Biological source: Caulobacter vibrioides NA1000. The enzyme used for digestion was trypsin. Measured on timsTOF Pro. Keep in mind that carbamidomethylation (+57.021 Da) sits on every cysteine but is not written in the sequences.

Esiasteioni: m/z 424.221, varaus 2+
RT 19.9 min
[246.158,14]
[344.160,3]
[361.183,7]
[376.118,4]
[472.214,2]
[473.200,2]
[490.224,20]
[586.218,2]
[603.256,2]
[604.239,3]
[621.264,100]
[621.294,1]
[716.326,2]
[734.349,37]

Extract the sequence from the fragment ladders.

The precursor ion (m/z 424.221, charge 2+) has a neutral mass of 846.427 Da.

y ions read from the C-terminal end; the starting point is water plus a proton (19.018):
y2 246.158: +227.140 = possibly A + R, or L/I + N, or Q + V
y3 361.183: +115.025 = D
y4 490.224: +129.041 = E
y5 621.264: +131.040 = M
y6 734.349: +113.085 = L/I
Step from the last y ion to MH+: 113.09 = L/I

Sequence with mass gaps: LLMED[227.140 Da]. Any L could be I.

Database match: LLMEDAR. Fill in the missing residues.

227.140 = AR (calculated 227.138)
Total: 846.427 Da calculated, 846.427 Da from the precursor.

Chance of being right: 0.99
Fragment assignments: {"y2+": 246.158, "y3-NH3+": 344.160, "y3+": 361.183, "int MED": 376.118, "y4-H2O+": 472.214, "y4-NH3+": 473.200, "y4+": 490.224, "y5-H2O+": 603.256, "y5-NH3+": 604.239, "y5+": 621.264, "y6+": 734.349}